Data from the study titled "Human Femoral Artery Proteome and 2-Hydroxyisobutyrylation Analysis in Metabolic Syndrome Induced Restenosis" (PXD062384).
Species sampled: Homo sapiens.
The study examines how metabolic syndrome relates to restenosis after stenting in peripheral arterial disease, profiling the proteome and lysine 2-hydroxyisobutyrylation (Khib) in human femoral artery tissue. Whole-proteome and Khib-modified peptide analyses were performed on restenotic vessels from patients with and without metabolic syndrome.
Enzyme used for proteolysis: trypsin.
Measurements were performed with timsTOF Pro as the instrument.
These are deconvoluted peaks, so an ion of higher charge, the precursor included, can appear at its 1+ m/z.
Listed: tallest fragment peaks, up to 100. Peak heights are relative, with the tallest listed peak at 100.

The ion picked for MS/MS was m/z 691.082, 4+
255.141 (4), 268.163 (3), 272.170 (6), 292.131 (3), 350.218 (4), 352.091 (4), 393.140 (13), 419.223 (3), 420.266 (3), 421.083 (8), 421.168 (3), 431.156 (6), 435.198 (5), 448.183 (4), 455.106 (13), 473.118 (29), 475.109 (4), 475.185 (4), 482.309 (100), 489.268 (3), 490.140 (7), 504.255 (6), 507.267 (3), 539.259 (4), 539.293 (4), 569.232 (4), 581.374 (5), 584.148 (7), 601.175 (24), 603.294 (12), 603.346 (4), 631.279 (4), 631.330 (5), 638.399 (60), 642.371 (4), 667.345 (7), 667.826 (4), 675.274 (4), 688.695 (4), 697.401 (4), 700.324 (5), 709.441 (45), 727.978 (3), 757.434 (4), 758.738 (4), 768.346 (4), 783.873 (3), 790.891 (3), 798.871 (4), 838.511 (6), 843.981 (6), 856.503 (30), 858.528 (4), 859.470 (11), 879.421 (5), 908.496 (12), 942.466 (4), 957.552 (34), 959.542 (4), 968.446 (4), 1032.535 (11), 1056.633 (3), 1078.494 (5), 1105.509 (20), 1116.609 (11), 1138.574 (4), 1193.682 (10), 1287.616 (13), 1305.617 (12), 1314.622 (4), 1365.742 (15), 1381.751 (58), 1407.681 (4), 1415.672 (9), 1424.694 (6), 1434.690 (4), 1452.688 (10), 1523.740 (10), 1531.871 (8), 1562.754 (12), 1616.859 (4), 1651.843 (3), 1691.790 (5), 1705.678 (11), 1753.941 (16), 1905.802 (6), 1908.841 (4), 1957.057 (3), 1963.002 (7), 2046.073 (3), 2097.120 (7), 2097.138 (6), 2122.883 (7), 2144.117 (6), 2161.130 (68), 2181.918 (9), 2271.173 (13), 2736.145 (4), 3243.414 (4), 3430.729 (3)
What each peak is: y2 +PR = 272.170, y4 +PI = 482.309, y5 +V = 581.374, y6 +G = 638.399, y7 +A = 709.441, y8 +F = 856.503, y9 +T = 957.552, y10 +V = 1056.633, y11 +H = 1193.682, y13 2+ +TV = 697.401, y16 2+ +GVH = 843.981, y17 2+ +E = 908.496, y18 +M(+15.99) = 1963.002, y19 2+ +T = 1032.535, y19 3+ = 688.695, y20 +P = 2161.130, b3 +C(+119.00)SY = 473.118, b4 +Q = 601.175, b14 = 1705.678, b14 3+ = 569.232, b16 +VT = 1905.802, y2-NH3 = 255.141, y19-H2O = 2046.073, y20-CH4SO = 2097.120, y20-NH3 = 2144.117, y21-H2O = 2271.173, b3-H2O = 455.106, b4-NH3 = 584.148, int. YQ = 292.131, int. PTM(+15.99)E = 475.185, int. PTM(+15.99)EGV = 631.279
Suggested sequence: C(+119.00)SYQPTM(+15.99)EGVHTVHVTFAGVPIPR, probability 0.80; alternatively another sequence or form, probability 0.20